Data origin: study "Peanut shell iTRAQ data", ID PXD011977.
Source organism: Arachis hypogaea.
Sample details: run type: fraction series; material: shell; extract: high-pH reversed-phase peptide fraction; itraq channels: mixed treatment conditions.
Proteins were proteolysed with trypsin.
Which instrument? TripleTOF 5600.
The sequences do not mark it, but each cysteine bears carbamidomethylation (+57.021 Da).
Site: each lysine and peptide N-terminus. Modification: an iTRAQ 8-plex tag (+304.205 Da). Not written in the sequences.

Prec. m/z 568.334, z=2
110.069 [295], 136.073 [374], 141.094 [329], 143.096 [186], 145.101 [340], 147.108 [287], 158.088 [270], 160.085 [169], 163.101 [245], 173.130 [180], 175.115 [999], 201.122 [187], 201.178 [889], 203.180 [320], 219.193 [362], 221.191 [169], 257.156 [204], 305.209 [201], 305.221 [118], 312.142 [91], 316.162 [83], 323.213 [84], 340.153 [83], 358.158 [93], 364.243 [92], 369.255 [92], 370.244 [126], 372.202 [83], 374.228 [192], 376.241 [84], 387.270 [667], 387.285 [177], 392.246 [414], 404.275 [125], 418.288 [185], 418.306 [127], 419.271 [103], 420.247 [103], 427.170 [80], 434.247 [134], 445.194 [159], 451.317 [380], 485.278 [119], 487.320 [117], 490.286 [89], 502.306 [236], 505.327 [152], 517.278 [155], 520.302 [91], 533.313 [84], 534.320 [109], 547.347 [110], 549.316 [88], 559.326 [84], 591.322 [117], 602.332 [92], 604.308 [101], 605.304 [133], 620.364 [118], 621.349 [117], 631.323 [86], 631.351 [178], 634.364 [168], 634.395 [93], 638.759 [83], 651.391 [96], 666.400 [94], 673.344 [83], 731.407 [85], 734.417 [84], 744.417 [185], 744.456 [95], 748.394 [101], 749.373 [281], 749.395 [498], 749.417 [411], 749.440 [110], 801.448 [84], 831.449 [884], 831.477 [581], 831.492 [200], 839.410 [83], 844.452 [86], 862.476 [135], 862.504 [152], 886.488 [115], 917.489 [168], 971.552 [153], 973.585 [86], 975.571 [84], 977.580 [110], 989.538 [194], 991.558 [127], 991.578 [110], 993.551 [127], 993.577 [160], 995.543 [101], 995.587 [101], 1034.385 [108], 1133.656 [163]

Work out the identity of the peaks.
m/z 175.12: y1
m/z 387.27: y3
m/z 749.40: b4
m/z 392.25: b1
m/z 502.31: y4
m/z 257.16: y2-NH3
m/z 305.21: intact tag
m/z 744.42: y6
m/z 631.35: y5
m/z 634.36: b3
m/z 505.33: b2
m/z 862.48: b5
m/z 370.24: y3-NH3
m/z 485.28: y4-NH3
m/z 487.32: b2-H2O
m/z 358.16: internal-LED
m/z 364.24: a1
m/z 559.33: prec-H2O²⁺

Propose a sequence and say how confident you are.
SLEDLVR
Match probability: 0.95
Could also be: -

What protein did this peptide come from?
MPN domain-containing protein (Ahy_B06g080449, A0A444YHY9), residues 54 to 60; number of other genes with the same peptide: 2.

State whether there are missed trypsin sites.
Zero.

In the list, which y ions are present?
y1, y3, y4, y5 and y6.